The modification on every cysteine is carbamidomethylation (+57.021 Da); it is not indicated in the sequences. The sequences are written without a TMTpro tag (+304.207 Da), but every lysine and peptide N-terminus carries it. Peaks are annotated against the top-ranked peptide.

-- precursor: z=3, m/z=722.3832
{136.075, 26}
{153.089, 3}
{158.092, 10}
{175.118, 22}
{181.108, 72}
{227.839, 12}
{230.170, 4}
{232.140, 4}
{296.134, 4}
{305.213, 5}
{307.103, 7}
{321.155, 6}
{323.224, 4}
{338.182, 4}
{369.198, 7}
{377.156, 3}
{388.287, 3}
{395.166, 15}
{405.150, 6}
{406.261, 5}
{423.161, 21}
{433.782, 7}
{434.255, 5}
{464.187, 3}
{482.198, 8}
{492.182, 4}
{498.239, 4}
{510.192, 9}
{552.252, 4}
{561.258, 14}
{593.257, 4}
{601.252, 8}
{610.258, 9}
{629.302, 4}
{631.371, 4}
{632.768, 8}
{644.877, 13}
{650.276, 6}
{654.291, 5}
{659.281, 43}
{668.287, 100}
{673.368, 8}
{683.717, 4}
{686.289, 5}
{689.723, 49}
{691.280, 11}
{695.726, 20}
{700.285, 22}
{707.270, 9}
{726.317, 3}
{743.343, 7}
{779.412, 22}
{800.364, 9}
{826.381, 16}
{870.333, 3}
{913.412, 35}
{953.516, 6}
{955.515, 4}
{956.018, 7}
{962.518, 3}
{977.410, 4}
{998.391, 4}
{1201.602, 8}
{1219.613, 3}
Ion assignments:
175.12: y1 +R
232.14: y2 +G
369.20: y3 +H
498.24: y4 +E
779.41: y7 +PAI
434.26: b1 +E
433.78: b2^2 +K
158.09: y1-NH3
593.26: y10-NH3^2
1201.60: y11-H3PO4
644.88: b6-H3PO4^2
406.26: a1
689.72: p-H3PO4^3
305.21: intact tag
Best candidate: EKPQQS[+79.9663]PAIEHGR
Estimated confidence: high
PTMs: phosphorylation on S6
Molecular formula: C78[13C]14H152N23[15N]4O30P
Theoretical neutral mass: 2164.1287 Da
Matched intensity: 21%
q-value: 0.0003
Species: Homo sapiens
Measured neutral mass: 2164.128 Da

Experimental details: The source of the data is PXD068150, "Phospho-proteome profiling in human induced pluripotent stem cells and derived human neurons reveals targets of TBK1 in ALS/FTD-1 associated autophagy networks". Taxon: Homo sapiens. Sample details: method: TMTpro 18-plex, Orbitrap HCD MS2. The digest was prepared with trypsin. For these spectra the fragmentation method was HCD.